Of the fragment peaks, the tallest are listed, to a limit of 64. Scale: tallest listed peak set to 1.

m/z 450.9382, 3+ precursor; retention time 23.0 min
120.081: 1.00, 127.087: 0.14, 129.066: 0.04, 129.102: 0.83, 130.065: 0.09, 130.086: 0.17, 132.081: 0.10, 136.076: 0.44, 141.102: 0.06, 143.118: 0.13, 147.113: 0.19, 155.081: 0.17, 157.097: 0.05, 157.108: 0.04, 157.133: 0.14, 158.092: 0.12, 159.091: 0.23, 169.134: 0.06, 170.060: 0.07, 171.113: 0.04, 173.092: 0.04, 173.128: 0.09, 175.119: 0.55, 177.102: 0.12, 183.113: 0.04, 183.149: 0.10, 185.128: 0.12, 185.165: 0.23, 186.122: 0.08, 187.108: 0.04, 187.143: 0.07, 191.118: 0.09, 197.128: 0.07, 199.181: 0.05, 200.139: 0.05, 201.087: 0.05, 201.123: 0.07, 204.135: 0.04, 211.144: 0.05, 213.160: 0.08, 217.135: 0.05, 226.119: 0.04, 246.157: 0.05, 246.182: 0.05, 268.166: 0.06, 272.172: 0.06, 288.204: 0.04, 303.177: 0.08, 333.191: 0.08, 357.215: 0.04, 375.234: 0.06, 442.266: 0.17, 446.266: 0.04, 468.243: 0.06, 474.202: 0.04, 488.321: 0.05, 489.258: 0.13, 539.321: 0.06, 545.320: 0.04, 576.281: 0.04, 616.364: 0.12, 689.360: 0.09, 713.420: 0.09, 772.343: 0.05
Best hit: KAEIPVPGIAEVK
How sure: high, 90%
Also possible: none
Mods: none
Chemical formula: C62H107N15O18
Calculated monoisotopic mass: 1349.7919 Da
Mass error: +0.7 ppm
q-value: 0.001
Precursor neutral mass: 1349.793 Da
Order not shown by the fragments: K1-A2, E3-I4, G8-I9, A10-E11
Labelled peaks:
120.081: 1.00 [n/a], 127.087: 0.14 [n/a], 129.066: 0.04 [n/a], 129.102: 0.83 [y1-H2O], 130.065: 0.09 [n/a], 130.086: 0.17 [y1-NH3], 132.081: 0.10 [n/a], 136.076: 0.44 [n/a], 141.102: 0.06 [n/a], 143.118: 0.13 [n/a], 147.113: 0.19 [y1], 155.081: 0.17 [n/a], 157.097: 0.05 [n/a], 157.108: 0.04 [n/a], 157.133: 0.14 [n/a], 158.092: 0.12 [n/a], 159.091: 0.23 [n/a], 169.134: 0.06 [n/a], 170.060: 0.07 [n/a], 171.113: 0.04 [n/a], 173.092: 0.04 [n/a], 173.128: 0.09 [n/a], 175.119: 0.55 [n/a], 177.102: 0.12 [n/a], 183.113: 0.04 [b2-NH3], 183.149: 0.10 [n/a], 185.128: 0.12 [n/a], 185.165: 0.23 [n/a], 186.122: 0.08 [n/a], 187.108: 0.04 [n/a], 187.143: 0.07 [n/a], 191.118: 0.09 [n/a], 197.128: 0.07 [n/a], 199.181: 0.05 [n/a], 200.139: 0.05 [b2], 201.087: 0.05 [n/a], 201.123: 0.07 [n/a], 204.135: 0.04 [n/a], 211.144: 0.05 [n/a], 213.160: 0.08 [n/a], 217.135: 0.05 [n/a], 226.119: 0.04 [n/a], 246.157: 0.05 [n/a], 246.182: 0.05 [y2], 268.166: 0.06 [n/a], 272.172: 0.06 [n/a], 288.204: 0.04 [n/a], 303.177: 0.08 [n/a], 333.191: 0.08 [n/a], 357.215: 0.04 [y7++], 375.234: 0.06 [n/a], 442.266: 0.17 [b4], 446.266: 0.04 [y4], 468.243: 0.06 [n/a], 474.202: 0.04 [n/a], 488.321: 0.05 [n/a], 489.258: 0.13 [n/a], 539.321: 0.06 [b5], 545.320: 0.04 [n/a], 576.281: 0.04 [n/a], 616.364: 0.12 [y6], 689.360: 0.09 [n/a], 713.420: 0.09 [y7], 772.343: 0.05 [n/a]

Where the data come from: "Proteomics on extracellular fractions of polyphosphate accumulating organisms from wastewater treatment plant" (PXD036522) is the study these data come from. The sample: organism: polyphosphate accumulating organism enrichment (Ca. Accumulibacter, Dechloromonas); material: extracellular polymeric substances of enrichment biomass; treatment: 13C-acetate labelling; medium: mineral medium with acetate and yeast extract; setting: anaerobic-aerobic sequencing batch reactor, end of aerobic phase; extract: alkaline EPS extraction (0.1 M NaOH, 80 °C). The peptides come from proteins digested with trypsin. Peptides were fragmented with HCD and the spectra were recorded on Q Exactive.